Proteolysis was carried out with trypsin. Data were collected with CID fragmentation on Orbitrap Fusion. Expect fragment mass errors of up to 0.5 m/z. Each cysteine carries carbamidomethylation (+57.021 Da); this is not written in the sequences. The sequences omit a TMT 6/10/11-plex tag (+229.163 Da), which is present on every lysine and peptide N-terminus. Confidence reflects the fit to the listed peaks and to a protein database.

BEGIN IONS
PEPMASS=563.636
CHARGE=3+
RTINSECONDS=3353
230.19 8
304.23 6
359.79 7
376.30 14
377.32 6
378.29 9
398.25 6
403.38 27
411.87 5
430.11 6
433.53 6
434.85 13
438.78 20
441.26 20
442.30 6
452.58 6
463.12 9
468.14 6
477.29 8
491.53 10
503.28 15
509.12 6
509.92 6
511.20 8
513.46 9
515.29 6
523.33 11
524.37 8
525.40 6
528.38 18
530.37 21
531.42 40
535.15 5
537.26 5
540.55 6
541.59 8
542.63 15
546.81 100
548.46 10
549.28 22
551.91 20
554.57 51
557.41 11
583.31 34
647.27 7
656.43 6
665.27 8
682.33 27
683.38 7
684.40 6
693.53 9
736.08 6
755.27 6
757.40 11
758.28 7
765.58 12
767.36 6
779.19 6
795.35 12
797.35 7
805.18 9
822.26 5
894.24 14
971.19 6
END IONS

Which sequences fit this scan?
NFSSASALQIHER
Chance of being right: 99%

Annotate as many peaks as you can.
y2: 304.23
y6^2: 398.25
b6-H2O^2: 403.38
b7-H2O^2: 438.78
y3: 441.26
y3 iso1: 442.30
y8^2: 477.29
y4-NH3: 537.26
y4: 554.57
b4-H2O: 647.27
b4: 665.27
y5: 682.33
y5 iso1: 683.38
b11^2: 693.53
y6: 795.35

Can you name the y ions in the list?
y2, y3, y4, y5, y6 and y8.

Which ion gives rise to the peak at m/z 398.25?
m/z 398.25 is y6^2: the last 6 residues (LQIHER), charge 2+.

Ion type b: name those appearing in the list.
b4 and b11.